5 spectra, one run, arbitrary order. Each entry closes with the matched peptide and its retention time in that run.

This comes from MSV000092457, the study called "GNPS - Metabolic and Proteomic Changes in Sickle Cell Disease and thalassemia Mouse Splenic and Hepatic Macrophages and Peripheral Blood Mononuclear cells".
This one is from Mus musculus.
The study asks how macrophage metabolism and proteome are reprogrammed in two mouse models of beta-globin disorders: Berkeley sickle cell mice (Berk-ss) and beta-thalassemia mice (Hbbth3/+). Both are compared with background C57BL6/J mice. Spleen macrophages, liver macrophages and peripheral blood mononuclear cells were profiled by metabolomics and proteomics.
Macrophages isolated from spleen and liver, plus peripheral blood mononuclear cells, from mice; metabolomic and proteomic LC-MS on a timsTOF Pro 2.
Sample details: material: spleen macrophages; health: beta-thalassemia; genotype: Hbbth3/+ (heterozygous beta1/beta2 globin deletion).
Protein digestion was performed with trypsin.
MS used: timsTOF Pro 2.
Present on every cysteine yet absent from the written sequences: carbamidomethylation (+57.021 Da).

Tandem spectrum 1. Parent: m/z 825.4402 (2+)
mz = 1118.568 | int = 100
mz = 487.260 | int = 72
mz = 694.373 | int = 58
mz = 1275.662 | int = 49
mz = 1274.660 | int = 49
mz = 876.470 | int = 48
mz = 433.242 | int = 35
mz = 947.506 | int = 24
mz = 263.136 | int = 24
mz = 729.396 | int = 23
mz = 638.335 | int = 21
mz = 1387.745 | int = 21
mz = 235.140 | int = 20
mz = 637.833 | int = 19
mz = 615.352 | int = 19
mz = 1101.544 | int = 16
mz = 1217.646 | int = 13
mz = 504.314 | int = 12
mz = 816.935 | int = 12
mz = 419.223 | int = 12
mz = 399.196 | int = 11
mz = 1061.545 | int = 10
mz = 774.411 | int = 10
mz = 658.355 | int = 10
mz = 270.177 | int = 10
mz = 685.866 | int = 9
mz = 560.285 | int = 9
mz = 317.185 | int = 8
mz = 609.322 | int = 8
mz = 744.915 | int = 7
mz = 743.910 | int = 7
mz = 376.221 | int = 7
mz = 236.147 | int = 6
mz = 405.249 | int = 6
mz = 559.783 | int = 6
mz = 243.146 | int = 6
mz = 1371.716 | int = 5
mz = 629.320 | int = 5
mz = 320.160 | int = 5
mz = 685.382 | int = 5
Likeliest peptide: YVIGVGNAFNKPQSR
Chance of being right: 0.99
What each peak is: 235.140 a2, 243.146 internal-NK, 263.136 b2, 376.221 b3, 405.249 a4, 433.242 b4, 487.260 y4, 559.783 y10²⁺, 609.322 y11²⁺, 615.352 y5, 629.320 y12-NH3²⁺, 637.833 y12²⁺, 638.335 y12²⁺ isotope, 685.866 b13-H2O²⁺, 694.373 y13²⁺, 729.396 y6, 743.910 y14²⁺, 774.411 b8, 816.935 prec-NH3²⁺, 876.470 y7, 947.506 y8, 1061.545 y9, 1101.544 y10-NH3, 1118.568 y10, 1217.646 y11, 1274.660 y12, 1275.662 y12 isotope, 1371.716 b13-NH3, 1387.745 y13
Eluted at 22.0 min

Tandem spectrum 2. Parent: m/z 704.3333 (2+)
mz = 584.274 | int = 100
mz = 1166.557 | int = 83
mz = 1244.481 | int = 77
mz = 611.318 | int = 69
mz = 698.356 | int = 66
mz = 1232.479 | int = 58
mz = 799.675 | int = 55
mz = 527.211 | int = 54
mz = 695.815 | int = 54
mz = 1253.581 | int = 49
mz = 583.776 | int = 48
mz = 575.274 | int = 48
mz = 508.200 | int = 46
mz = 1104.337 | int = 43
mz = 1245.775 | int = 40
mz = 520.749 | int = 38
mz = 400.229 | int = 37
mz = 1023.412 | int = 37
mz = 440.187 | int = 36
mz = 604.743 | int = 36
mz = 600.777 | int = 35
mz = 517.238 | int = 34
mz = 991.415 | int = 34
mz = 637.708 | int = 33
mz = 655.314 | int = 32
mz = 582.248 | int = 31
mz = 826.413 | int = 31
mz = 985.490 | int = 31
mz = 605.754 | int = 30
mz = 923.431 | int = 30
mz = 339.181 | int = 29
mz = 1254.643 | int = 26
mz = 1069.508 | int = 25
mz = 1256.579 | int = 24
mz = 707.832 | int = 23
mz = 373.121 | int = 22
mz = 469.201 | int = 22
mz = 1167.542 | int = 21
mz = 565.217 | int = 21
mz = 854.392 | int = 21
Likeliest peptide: GPSPQDQSGPGGAPR
Chance of being right: 0.99
What each peak is: 400.229 y4, 469.201 internal-PQDQ, 565.217 b6-NH3, 575.274 y12-NH3²⁺, 582.248 b6, 583.776 y12²⁺, 611.318 y7, 695.815 prec-NH3²⁺, 698.356 y8, 826.413 y9, 923.431 y10-H2O, 991.415 b11-NH3, 1069.508 y11, 1166.557 y12, 1253.581 y13
Eluted at 9.3 min

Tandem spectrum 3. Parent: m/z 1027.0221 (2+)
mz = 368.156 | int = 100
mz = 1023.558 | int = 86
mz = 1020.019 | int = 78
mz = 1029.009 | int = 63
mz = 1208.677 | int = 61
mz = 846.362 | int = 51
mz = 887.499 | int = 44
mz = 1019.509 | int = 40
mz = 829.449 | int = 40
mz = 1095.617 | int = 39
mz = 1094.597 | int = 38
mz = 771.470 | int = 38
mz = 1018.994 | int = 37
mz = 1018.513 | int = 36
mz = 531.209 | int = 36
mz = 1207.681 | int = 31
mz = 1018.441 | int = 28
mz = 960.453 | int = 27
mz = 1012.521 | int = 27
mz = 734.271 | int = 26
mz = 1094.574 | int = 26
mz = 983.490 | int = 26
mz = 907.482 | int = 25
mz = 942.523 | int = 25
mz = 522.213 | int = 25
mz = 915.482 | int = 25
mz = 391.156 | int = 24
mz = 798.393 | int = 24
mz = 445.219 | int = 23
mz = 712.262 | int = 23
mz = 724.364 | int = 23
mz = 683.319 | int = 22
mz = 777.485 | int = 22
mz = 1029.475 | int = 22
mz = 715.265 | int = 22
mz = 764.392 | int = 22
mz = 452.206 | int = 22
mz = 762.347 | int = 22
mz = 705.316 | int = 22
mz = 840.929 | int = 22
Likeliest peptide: (-17.03)-QQQYSDLLAHDQLLLER
Chance of being right: 0.99
What each peak is: 368.156 b3, 715.265 b6-H2O, 771.470 y6, 846.362 b7, 907.482 y15²⁺, 1018.513 prec-NH3²⁺, 1023.558 y8, 1094.597 y9, 1207.681 y10
Eluted at 38.1 min

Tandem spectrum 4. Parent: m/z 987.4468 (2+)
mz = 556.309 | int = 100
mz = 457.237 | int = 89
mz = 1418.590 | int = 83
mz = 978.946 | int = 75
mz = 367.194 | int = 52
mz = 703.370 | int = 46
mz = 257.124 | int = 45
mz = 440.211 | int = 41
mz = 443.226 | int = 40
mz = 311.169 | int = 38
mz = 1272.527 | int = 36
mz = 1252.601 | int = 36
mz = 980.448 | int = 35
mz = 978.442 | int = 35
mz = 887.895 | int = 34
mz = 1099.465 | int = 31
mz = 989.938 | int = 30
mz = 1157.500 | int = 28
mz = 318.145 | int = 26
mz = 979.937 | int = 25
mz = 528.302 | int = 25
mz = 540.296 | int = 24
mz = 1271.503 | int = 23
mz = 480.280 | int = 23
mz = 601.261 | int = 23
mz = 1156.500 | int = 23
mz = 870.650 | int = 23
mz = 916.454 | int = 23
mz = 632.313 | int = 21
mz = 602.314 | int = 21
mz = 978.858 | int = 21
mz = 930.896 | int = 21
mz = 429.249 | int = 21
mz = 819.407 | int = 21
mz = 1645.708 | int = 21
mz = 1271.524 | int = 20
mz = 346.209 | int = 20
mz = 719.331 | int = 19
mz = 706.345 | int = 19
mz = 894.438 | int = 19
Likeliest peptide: ISQQVFDGNNM(+15.99)EDIYGK
Chance of being right: 0.99
What each peak is: 257.124 internal-QQ, 311.169 b3-H2O, 367.194 y3, 440.211 b4-NH3, 443.226 internal-SQQV, 457.237 b4, 480.280 y4, 556.309 b5, 703.370 b6, 706.345 y6-H2O, 930.896 y16²⁺, 978.442 prec-H2O²⁺, 978.946 prec-NH3²⁺, 1099.465 y9, 1156.500 y10, 1157.500 y10 isotope, 1271.524 y11, 1418.590 y12, 1645.708 y14
Eluted at 22.7 min

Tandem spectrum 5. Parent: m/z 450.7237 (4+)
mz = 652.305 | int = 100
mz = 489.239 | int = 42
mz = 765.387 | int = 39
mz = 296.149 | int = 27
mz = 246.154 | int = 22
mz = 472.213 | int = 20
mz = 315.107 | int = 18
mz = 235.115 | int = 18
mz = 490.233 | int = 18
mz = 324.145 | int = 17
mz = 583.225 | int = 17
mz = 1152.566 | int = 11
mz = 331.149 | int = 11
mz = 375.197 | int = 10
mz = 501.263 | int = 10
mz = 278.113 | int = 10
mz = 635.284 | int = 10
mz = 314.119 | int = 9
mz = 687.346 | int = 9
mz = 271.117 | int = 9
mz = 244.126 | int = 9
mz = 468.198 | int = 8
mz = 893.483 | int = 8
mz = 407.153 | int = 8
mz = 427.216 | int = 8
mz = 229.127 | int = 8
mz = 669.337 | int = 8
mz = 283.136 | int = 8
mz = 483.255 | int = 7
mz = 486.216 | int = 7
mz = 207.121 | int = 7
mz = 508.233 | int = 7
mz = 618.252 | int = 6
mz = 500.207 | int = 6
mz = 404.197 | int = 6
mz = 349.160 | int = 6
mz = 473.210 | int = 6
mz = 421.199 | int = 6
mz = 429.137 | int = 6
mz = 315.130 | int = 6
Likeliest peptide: LNPHWSGDKLYNEAR
Chance of being right: 0.99
What each peak is: 229.127 y2-NH3, 244.126 internal-DK, 246.154 y2, 278.113 internal-YN, 296.149 internal-HW-CO, 315.130 internal-NEA, 324.145 internal-HW, 349.160 internal-NPH, 375.197 y3, 407.153 internal-YNE, 421.199 internal-PHW, 468.198 internal-HWSG, 472.213 y4-NH3, 489.239 y4, 635.284 y5-NH3, 652.305 y5, 765.387 y6, 893.483 y7, 1152.566 y10
Eluted at 18.1 min